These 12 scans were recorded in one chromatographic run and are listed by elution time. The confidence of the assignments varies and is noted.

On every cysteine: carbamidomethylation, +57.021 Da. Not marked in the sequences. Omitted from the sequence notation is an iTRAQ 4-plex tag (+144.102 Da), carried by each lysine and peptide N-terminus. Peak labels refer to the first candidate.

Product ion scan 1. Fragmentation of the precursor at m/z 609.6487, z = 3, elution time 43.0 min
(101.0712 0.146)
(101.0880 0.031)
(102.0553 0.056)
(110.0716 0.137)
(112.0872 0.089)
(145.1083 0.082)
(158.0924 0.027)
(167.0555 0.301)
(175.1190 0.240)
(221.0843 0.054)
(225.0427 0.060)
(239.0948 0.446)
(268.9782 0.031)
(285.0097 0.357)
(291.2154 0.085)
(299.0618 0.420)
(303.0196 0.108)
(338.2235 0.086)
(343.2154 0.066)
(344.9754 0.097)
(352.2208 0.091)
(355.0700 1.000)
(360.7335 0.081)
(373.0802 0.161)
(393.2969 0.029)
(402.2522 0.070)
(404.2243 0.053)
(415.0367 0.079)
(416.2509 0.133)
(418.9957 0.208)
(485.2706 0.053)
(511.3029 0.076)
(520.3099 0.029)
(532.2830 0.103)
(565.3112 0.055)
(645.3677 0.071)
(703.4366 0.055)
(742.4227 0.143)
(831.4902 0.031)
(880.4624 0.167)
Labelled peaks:
- 175.1190: y1 +R
- 404.2243: y3 +TQ
- 532.2830: y4 +Q
- 645.3677: y5 +I
- 742.4227: y6 +P
- 703.4366: b4
- 352.2208: b4(2+)
- 831.4902: b5 +Q
- 416.2509: b5(2+)
- 158.0924: y1-17
- 343.2154: b4-18(2+)
- 101.0712: Q immonium
- 112.0872: R-17 immonium
- 145.1083: whole tag
Top hit: KASQQSS[Phospho]PIQTQR (85%); else KASQQS[Phospho]SPIQTQR (15%)
The doubt is over which residue is modified.
Intensity explained: 24%; Protein: CTD small phosphatase-like protein 2 (Ctdspl2, Q8BG15); Residues: 7-19

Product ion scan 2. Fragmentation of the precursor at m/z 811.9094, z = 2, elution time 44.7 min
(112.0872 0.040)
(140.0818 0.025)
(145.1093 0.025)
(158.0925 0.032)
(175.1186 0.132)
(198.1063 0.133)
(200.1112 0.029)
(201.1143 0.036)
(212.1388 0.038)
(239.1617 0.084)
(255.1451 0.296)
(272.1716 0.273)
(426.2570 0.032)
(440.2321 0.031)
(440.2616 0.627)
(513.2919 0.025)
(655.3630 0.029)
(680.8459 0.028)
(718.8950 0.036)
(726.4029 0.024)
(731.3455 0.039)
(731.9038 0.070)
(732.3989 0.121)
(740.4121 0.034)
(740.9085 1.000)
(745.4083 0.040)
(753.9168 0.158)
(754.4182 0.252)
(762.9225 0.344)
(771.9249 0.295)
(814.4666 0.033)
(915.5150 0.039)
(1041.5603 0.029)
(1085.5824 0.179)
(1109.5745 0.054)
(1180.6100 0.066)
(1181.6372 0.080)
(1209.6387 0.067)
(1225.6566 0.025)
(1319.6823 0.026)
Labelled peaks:
- 175.1186: y1 +R
- 272.1716: y2 +P
- 440.2616: y4 +PA
- 814.4666: b8
- 915.5150: b9 +T
- 158.0925: y1-17
- 255.1451: y2-17
- 426.2570: b3-17
- 513.2919: b4-17
- 655.3630: b6-17
- 726.4029: b7-17
- 1085.5824: b11-98
- 762.9225: precursor-98(2+)
- 112.0872: R-17 immonium
- 145.1093: whole tag
Top hit: RAASAAAATTS[Phospho]PAPR (55%); else RAASAAAATT[Phospho]SPAPR (30%); else other (15%)
The doubt is over which residue is modified.

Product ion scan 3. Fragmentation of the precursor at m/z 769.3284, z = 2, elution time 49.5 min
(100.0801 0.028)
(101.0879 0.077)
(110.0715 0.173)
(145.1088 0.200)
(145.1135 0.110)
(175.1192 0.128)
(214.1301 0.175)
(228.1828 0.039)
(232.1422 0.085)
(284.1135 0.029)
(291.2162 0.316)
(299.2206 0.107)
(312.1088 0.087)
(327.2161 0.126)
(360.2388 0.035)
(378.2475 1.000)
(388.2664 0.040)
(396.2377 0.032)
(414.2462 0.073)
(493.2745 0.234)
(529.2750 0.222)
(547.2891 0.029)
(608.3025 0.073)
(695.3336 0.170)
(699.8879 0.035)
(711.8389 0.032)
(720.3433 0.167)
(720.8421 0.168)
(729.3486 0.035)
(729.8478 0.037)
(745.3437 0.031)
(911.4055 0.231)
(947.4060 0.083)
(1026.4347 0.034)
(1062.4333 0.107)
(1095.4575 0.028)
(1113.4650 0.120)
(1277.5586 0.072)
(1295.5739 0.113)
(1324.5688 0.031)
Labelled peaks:
- 291.2162: y1 +K
- 378.2475: y2 +S
- 493.2745: y3 +D
- 608.3025: y4 +D
- 695.3336: y5 +S
- 911.4055: y7 +SE
- 1026.4347: y8 +D
- 1113.4650: y9 +S
- 312.1088: b1 +S[Phospho]
- 360.2388: y2-18
- 1095.4575: y9-18
- 327.2161: b2-98
- 414.2462: b3-98
- 529.2750: b4-98
- 745.3437: b6-98
- 947.4060: b8-98
- 1062.4333: b9-98
- 284.1135: a1
- 720.3433: precursor-98(2+)
- 145.1088: whole tag
- 720.8421: precursor-98(2+) M+1
Top hit: S[Phospho]LSDSESDDSK (98%)
Intensity explained: 72%; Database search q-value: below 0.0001; Protein: Chromobox protein homolog 3 (Cbx3, P23198); Residues: 93-103

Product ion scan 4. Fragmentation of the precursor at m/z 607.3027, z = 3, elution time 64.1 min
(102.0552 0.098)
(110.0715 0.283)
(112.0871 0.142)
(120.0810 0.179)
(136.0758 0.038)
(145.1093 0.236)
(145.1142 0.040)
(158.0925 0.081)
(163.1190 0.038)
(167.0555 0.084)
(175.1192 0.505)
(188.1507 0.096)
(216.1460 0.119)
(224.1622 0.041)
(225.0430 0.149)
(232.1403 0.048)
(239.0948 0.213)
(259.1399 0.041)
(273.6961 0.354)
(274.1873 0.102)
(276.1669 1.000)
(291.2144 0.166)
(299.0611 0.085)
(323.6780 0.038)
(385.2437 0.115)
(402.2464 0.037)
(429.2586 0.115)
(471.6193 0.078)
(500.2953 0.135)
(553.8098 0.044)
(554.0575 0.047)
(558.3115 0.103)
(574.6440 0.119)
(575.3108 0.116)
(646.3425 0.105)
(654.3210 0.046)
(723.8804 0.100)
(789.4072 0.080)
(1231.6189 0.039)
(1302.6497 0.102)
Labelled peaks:
- 175.1192: y1 +R
- 276.1669: y2 +T
- 216.1460: b1 +A
- 429.2586: b3 +VN
- 500.2953: b4 +A
- 158.0925: y1-17
- 259.1399: y2-17
- 654.3210: y6-98
- 723.8804: b13-98(2+)
- 188.1507: a1
- 574.6440: precursor-98(3+)
- 112.0871: R-17 immonium
- 145.1093: whole tag
Top hit: AVNAANLNRPPS[Phospho]DTR (90%)
Intensity explained: 49%; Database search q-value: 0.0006; Protein: Zinc finger protein GLIS3 (Glis3, Q6XP49); Residues: 30-44

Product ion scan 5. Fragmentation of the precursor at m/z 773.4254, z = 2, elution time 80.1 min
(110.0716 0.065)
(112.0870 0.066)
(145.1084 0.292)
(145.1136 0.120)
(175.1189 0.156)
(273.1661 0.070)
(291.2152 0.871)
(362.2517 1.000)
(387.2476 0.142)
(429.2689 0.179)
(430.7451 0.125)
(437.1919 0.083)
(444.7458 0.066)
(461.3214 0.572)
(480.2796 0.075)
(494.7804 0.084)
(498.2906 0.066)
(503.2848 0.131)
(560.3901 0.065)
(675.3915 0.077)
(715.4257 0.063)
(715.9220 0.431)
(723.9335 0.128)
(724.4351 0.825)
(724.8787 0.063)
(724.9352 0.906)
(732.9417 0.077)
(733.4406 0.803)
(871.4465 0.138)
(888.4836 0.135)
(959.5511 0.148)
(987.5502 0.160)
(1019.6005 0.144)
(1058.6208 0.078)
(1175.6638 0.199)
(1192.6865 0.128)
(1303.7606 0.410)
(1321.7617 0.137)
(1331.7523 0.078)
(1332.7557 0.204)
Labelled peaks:
- 291.2152: y1 +K
- 362.2517: y2 +A
- 461.3214: y3 +V
- 560.3901: y4 +V
- 273.1661: b1 +Q
- 429.2689: b2 +R
- 437.1919: b5(2+) +S[Phospho]YN
- 1019.6005: y8-98
- 498.2906: b3-98
- 888.4836: b6-98
- 444.7458: b6-98(2+)
- 987.5502: b7-98
- 724.4351: precursor-98(2+)
- 112.0870: R-17 immonium
- 145.1084: whole tag
- 724.9352: precursor-98(2+) M+1
Top hit: QRS[Phospho]YNLVVAK (99%)
Intensity explained: 58%; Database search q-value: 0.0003; Protein: Band 4.1-like protein 2 (Epb41l2, O70318); Residues: 84-93

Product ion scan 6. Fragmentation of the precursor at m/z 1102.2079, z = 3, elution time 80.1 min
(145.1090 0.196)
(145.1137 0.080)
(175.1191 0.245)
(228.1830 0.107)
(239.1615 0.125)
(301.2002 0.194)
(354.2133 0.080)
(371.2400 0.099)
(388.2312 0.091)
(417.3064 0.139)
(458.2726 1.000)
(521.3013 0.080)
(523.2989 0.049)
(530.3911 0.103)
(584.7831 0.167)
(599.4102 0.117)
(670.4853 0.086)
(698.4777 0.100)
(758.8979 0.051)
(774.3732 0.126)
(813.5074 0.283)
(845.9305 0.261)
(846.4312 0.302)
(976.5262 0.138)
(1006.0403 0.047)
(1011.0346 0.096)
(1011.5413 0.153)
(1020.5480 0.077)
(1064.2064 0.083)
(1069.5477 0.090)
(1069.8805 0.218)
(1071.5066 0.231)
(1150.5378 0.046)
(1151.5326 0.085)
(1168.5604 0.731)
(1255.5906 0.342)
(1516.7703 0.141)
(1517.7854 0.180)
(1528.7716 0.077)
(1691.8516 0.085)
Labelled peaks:
- 175.1191: y1 +R
- 371.2400: y3 +PV
- 458.2726: y4 +S
- 774.3732: y7 +NSD
- 1071.5066: y10 +PAE
- 1168.5604: y11 +P
- 584.7831: y11(2+)
- 1255.5906: y12 +S
- 845.9305: y14(2+) +YK
- 417.3064: b1 +K
- 530.3911: b2 +L
- 354.2133: y3-17
- 1151.5326: y11-17
- 599.4102: b3-98
- 698.4777: b4-98
- 813.5074: b5-98
- 521.3013: b7-98(2+)
- 758.8979: b12-98(2+)
- 976.5262: b14-98(2+)
- 1069.5477: precursor-98(3+)
- 523.2989: internal YKS
- 145.1090: whole tag
- 846.4312: y14(2+) M+1
- 1069.8805: precursor-98(3+) M+1
Top hit: KLS[Phospho]VDNNTSATDYKSPPAENSDSPVR (99%)
Intensity explained: 76%; Protein: Supervillin (Svil, Q8K4L3); Residues: 855-880

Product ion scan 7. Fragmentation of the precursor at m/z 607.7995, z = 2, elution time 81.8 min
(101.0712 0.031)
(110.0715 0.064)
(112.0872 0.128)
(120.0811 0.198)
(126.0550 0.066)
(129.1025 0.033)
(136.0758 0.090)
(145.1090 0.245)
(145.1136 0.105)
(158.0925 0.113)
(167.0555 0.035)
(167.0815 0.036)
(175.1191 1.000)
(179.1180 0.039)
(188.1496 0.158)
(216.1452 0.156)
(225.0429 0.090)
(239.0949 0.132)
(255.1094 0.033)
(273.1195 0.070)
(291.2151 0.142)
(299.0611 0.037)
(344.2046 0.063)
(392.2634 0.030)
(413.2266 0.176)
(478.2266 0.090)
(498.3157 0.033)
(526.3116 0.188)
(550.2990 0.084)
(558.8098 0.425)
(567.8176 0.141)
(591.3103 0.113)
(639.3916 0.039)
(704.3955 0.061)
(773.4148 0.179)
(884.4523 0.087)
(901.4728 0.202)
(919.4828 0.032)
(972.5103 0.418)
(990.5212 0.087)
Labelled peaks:
- 175.1191: y1 +R
- 478.2266: y4 +STD
- 591.3103: y5 +L
- 704.3955: y6 +L
- 216.1452: b1 +A
- 344.2046: b2 +Q
- 158.0925: y1-17
- 273.1195: y2-17
- 773.4148: y7-98
- 901.4728: y8-98
- 413.2266: b3-98
- 526.3116: b4-98
- 639.3916: b5-98
- 188.1496: a1
- 558.8098: precursor-98(2+)
- 101.0712: Q immonium
- 112.0872: R-17 immonium
- 145.1090: whole tag
Top hit: AQS[Phospho]LLSTDR (99%)
Intensity explained: 63%; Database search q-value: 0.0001; Protein: 26S proteasome non-ATPase regulatory subunit 11 (Psmd11, Q8BG32); Residues: 12-20

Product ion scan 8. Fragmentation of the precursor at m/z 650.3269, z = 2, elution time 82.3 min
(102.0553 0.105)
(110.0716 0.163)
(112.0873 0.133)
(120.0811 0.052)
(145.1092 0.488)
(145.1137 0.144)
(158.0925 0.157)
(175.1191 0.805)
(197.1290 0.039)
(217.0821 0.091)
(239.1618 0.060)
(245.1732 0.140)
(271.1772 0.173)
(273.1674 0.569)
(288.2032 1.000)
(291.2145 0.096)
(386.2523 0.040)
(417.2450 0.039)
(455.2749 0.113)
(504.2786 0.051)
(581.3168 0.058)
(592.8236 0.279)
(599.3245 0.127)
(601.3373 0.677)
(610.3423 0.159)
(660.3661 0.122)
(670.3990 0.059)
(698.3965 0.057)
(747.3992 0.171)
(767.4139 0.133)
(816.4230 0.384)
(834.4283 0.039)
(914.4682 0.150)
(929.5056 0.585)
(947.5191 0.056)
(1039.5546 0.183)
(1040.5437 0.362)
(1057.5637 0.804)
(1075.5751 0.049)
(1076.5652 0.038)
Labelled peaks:
- 175.1191: y1 +R
- 288.2032: y2 +I
- 417.2450: y3 +E
- 504.2786: y4 +S
- 660.3661: y6 +GV
- 747.3992: y7 +S
- 273.1674: b1 +Q
- 386.2523: b2 +L
- 158.0925: y1-17
- 271.1772: y2-17
- 816.4230: y8-98
- 929.5056: y9-98
- 455.2749: b3-98
- 599.3245: b5-98
- 698.3965: b6-98
- 914.4682: b8-98
- 245.1732: a1
- 601.3373: precursor-98(2+)
- 217.0821: internal SE
- 102.0553: E immonium
- 112.0873: R-17 immonium
- 145.1092: whole tag
Top hit: QLS[Phospho]SGVSEIR (98%)
Intensity explained: 69%; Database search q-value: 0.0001; Protein: Heat shock protein beta-1 (Hspb1, P14602); Residues: 84-93

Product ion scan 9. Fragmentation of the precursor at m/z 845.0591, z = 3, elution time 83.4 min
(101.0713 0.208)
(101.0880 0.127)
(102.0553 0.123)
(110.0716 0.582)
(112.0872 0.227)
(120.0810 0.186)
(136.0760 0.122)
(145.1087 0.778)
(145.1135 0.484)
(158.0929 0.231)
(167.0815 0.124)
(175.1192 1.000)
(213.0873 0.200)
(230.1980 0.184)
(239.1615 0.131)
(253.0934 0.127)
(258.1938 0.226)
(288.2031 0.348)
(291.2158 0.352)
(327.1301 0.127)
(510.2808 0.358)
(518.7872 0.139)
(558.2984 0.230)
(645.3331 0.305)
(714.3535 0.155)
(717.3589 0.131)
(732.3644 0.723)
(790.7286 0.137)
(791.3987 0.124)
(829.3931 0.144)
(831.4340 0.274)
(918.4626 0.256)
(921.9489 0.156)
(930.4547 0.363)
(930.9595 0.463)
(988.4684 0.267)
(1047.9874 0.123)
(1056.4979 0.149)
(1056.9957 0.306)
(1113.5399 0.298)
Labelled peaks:
- 175.1192: y1 +R
- 288.2031: y2 +L
- 258.1938: b1 +I
- 510.2808: b3 +HD
- 518.7872: b7(2+)
- 158.0929: y1-17
- 558.2984: y6-18
- 645.3331: y7-18
- 732.3644: y8-18
- 230.1980: a1
- 101.0713: Q immonium
- 102.0553: E immonium
- 110.0716: H immonium
- 112.0872: R-17 immonium
- 145.1087: whole tag
Top hit: IHDLREQMMNHSM[Oxidation]SSGSGSLR (30%); else IHDLREQMM[Oxidation]NHSMSSGSGSLR (30%); else IHDLREQM[Oxidation]MNHSMSSGSGSLR (25%)
The doubt is over which residue is modified.
Protein: Disks large homolog 2 (Dlg2, Q91XM9); Residues: 512-532

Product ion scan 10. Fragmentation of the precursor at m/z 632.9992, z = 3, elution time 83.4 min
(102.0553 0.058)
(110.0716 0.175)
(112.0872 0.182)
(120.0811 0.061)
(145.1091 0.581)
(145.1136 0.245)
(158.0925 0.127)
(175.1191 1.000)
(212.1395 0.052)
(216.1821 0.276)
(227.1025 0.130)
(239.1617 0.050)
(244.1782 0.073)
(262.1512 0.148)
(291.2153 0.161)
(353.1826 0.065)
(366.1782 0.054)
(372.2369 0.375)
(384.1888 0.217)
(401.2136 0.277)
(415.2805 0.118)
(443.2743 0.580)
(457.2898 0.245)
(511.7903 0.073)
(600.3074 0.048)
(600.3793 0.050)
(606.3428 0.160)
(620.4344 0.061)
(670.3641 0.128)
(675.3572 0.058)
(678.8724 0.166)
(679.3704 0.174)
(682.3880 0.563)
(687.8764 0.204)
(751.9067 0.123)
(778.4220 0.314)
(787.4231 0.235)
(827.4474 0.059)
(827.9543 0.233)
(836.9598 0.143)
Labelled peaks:
- 175.1191: y1 +R
- 401.2136: y3 +PE
- 682.3880: y6 +PAL
- 511.7903: y9(2+) +PRS
- 244.1782: b1 +V
- 372.2369: b3 +AG
- 443.2743: b4 +A
- 158.0925: y1-17
- 384.1888: y3-17
- 678.8724: y13-98(2+)
- 778.4220: y16-98(2+)
- 216.1821: a1
- 415.2805: a4
- 227.1025: internal PE
- 102.0553: E immonium
- 112.0872: R-17 immonium
- 145.1091: whole tag
- 679.3704: y13-98(2+) M+1
Top hit: VAGAPPGT[Phospho]PRSPALPER (65%); else VAGAPPGTPRS[Phospho]PALPER (25%)
The doubt is over which residue is modified.
Protein: Retinoic acid-induced protein 1 (Rai1, Q61818); Residues: 1322-1338

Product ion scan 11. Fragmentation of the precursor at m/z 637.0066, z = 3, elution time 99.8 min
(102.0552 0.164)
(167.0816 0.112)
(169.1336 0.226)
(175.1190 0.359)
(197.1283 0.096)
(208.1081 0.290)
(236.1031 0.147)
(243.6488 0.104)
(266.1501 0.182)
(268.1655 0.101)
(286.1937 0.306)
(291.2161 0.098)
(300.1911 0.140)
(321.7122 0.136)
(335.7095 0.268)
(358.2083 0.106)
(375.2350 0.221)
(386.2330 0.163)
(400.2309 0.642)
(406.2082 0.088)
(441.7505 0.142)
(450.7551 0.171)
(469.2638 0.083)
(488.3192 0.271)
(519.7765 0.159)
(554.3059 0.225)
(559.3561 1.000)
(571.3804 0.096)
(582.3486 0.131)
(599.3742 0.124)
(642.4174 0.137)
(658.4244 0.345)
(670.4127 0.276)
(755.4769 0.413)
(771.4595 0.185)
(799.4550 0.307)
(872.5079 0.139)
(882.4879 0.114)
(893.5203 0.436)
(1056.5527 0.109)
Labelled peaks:
- 175.1190: y1 +R
- 375.2350: y3 +SL
- 488.3192: y4 +I
- 559.3561: y5 +A
- 658.4244: y6 +V
- 755.4769: y7 +P
- 243.6488: b3(2+) +RQG
- 599.3742: b4 +L
- 300.1911: b4(2+)
- 670.4127: b5 +A
- 335.7095: b5(2+)
- 799.4550: b6 +E
- 400.2309: b6(2+)
- 450.7551: b7(2+) +T
- 358.2083: y3-17
- 469.2638: b3-17
- 582.3486: b4-17
- 882.4879: b7-18
- 441.7505: b7-18(2+)
- 1056.5527: b9-98
- 571.3804: a4
- 642.4174: a5
- 771.4595: a6
- 169.1336: internal PV-28
- 197.1283: internal PV
- 268.1655: internal PVA
- 102.0552: E immonium
Top hit: RQGLAETSS[Phospho]PVAISLR (75%); else RQGLAET[Phospho]SSPVAISLR (10%); else RQGLAETS[Phospho]SPVAISLR (10%)
The doubt is over which residue is modified.
Protein: Pericentriolar material 1 protein (Pcm1, Q9R0L6); Residues: 851-866

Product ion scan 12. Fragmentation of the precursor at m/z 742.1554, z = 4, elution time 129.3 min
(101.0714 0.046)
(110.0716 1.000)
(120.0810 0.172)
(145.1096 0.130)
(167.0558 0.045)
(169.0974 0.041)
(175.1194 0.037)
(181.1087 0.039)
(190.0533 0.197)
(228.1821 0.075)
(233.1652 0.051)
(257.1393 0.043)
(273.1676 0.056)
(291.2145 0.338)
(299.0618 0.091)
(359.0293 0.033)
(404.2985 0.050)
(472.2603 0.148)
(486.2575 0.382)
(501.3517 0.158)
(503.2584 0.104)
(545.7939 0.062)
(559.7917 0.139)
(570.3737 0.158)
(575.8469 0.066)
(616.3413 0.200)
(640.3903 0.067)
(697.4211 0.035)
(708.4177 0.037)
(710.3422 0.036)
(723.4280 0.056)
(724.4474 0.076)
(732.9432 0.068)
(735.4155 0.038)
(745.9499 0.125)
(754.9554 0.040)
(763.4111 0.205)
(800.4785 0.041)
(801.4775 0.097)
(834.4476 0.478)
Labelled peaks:
- 291.2145: y1 +K
- 404.2985: y2 +L
- 501.3517: y3 +P
- 273.1676: b1 +Q
- 503.2584: b3 +TE
- 616.3413: b4 +L
- 763.4111: b5 +F
- 834.4476: b6 +A
- 486.2575: b7(2+) +H
- 559.7917: b8(2+) +F
- 570.3737: y4-98
- 754.9554: y12-98(2+)
- 735.4155: a5
- 169.0974: internal PA
- 640.3903: internal PAAQK
- 101.0714: Q immonium
- 110.0716: H immonium
- 120.0810: F immonium
- 145.1096: whole tag
Top hit: QTELFAHFIQPAAQKTPTS[Phospho]PLK (90%)
Intensity explained: 72%; Protein: SWI/SNF-related matrix-associated actin-dependent regulator of chromatin subfamily A member 5 (Smarca5, Q91ZW3); Residues: 97-118

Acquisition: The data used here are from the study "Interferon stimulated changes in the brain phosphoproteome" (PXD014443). Source species: Mus musculus. Sample conditions: material: primary astrocytes; extract: singly phosphorylated peptides; fraction: 2. The peptides come from proteins digested with trypsin. Data were collected on Q Exactive.